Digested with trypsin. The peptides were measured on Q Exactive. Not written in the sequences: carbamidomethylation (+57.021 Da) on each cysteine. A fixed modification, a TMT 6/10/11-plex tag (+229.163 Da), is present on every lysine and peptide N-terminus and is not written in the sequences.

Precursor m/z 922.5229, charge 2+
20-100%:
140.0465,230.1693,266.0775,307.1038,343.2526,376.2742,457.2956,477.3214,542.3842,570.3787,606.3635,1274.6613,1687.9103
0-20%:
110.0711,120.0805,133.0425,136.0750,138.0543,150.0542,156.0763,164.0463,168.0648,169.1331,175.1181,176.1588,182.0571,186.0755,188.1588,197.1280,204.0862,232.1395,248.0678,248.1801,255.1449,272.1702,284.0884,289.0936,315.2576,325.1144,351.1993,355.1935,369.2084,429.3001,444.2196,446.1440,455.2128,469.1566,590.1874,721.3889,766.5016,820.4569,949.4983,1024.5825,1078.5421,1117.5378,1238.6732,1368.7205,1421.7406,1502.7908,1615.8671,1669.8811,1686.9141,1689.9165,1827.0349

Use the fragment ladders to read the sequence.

Precursor at m/z 922.5229 and 2+, hence neutral mass 1843.031 Da.

y series from the C-terminal end, starting value H2O + H+ (19.018):
y1 376.2742: +357.2564 = K(+229.16)
y2 477.3214: +101.0472 = T
y3 606.3635: +129.0421 = E
y4 721.3889: +115.0254 = D
y5 820.4569: +99.0680 = V
y6 949.4983: +129.0414 = E
y7 1078.5421: +129.0438 = E
y9 1274.6613: +196.1192 = a gap that could be P + V
From: last y ion; to: whole peptide (MH+); difference: 569.38 = a stretch of undetermined residues

The b series is read from the N-terminus and starts from a proton (1.007):
b1 343.2526: +342.2453 = L/I with the terminal +229.16
b2 457.2956: +114.0430 = N
b3 570.3787: +113.0831 = L/I
b5 766.5016: +196.1229 = a gap that could be P + V
b7 1024.5825: +258.0809 = a gap consistent with E + E
b9 1238.6732: +214.0907 = a gap that could be D + V
Between the last b ion and the whole peptide (MH+ - H2O): 587.35 = a stretch of undetermined residues

These steps get as far as LNL<196.1229>EEVDETK, leaving the gaps open. Leu and Ile weigh the same, so both are written L.

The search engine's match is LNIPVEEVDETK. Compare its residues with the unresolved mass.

PV weighs 196.121, for the gap of 196.1229.
Calculated mass 1843.034 Da; observed 1843.031 Da.

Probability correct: 99%
Annotation: 457.30 (b2) | 230.17 (tag ion) | 570.38 (b3) | 542.38 (a3) | 1274.66 (y9) | 376.27 (y1) | 343.25 (b1) | 606.36 (y3) | 477.32 (y2) | 315.26 (a1) | 721.39 (y4) | 429.30 (a2) | 949.50 (y6) | 1078.54 (y7) | 169.13 (int. PV-CO) | 820.46 (y5) | 766.50 (b5) | 197.13 (int. PV) | 455.21 (int. PVEE) | 1238.67 (b9) | 1024.58 (b7)